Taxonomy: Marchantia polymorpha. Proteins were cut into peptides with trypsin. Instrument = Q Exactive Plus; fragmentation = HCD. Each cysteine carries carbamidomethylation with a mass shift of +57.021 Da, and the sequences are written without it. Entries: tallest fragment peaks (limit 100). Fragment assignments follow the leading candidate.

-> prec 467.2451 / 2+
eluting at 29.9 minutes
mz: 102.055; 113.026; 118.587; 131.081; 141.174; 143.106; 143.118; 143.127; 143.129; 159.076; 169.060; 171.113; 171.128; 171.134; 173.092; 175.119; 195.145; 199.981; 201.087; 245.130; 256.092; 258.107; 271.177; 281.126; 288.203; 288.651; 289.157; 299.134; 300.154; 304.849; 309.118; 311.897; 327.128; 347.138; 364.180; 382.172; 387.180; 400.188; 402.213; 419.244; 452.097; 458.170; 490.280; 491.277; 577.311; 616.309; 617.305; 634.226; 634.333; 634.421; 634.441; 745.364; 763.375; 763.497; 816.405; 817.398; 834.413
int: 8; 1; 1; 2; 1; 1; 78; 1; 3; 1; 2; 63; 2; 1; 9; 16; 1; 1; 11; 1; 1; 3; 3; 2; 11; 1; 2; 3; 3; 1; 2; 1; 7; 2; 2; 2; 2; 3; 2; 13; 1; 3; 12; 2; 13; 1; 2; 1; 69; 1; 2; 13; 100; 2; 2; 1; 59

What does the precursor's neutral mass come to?
Evaluating 2 × (m/z − 1.00728) gives 932.476 Da.

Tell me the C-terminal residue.
That is arginine (R).

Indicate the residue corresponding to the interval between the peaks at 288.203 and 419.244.
The match is methionine (M): gap 131.041, residue mass 131.040.

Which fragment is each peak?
[(102.055, "imm E"), (131.081, "internal SA-CO"), (143.118, "a2"), (159.076, "internal SA"), (171.113, "b2"), (173.092, "internal AE-CO"), (175.119, "y1"), (201.087, "internal AE"), (245.130, "internal MI"), (258.107, "internal AEG"), (271.177, "y2-NH3"), (288.203, "y2"), (289.157, "y5++"), (300.154, "b3"), (347.138, "internal GSAM"), (402.213, "y3-NH3"), (419.244, "y3"), (490.280, "y4"), (577.311, "y5"), (617.305, "y6-NH3"), (634.333, "y6"), (745.364, "y7-H2O"), (763.375, "y7"), (816.405, "y8-H2O"), (834.413, "y8")]

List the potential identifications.
VAEGSAMIR
Estimated confidence: 0.99

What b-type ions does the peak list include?
b2 and b3.

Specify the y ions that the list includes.
y1, y2, y3, y4, y5, y6, y7 and y8.